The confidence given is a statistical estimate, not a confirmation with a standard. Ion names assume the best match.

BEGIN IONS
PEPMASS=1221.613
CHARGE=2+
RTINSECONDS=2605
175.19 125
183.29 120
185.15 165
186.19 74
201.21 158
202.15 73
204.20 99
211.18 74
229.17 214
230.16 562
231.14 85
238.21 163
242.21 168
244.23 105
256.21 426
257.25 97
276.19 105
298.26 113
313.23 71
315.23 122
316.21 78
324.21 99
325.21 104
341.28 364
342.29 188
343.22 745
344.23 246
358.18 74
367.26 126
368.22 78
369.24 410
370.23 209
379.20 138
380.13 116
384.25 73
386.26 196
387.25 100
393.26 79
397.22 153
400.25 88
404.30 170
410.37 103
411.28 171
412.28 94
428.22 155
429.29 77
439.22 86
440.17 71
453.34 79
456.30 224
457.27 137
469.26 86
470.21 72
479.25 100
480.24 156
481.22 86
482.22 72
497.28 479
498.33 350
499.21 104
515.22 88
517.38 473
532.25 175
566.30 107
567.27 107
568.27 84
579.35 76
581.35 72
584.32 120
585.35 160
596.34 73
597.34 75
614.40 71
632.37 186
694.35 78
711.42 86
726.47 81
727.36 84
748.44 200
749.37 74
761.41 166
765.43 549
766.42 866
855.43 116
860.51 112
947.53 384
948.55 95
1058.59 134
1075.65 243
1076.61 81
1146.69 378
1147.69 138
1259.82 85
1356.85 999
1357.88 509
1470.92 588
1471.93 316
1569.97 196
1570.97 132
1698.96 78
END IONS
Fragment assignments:
175.19,y1
276.19,y2
404.30,y3
517.38,y4
632.37,y5
761.41,y6
860.51,y7
947.53,y8
1075.65,y9
1146.69,y10
1259.82,y11
1356.85,y12
1470.92,y13
1569.97,y14
1698.96,y15
229.17,b2
342.29,b3
429.29,b4
614.40,y5-H2O
211.18,b2-H2O
324.21,b3-H2O
411.28,b4-H2O
726.47,b7-H2O
727.36,b7-NH3
855.43,b8-H2O
201.21,a2
1058.59,a10 or y9-NH3
948.55,y8 iso1
1076.61,y9 iso1
1147.69,y10 iso1
1357.88,y12 iso1
1471.93,y13 iso1
1570.97,y14 iso1
Putative peptide: EVLSSNNEVNPLAQSVEDLQTR, 99%
Chemical formula: C101H168N30O40
Calculated mass: 2441.2034 Da
Cleavages seen: 18 of 21
Organism: Apis mellifera
Precursor neutral mass: 2441.211 Da

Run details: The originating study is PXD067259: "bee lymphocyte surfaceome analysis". The sample originates from Apis mellifera. Sample conditions: material: hemocytes; extract: cell-surface tryptic shaving peptides. Digest: trypsin. Instrument: Orbitrap Exploris 240; fragmentation: HCD. Fragment m/z values are accurate only to about 0.5.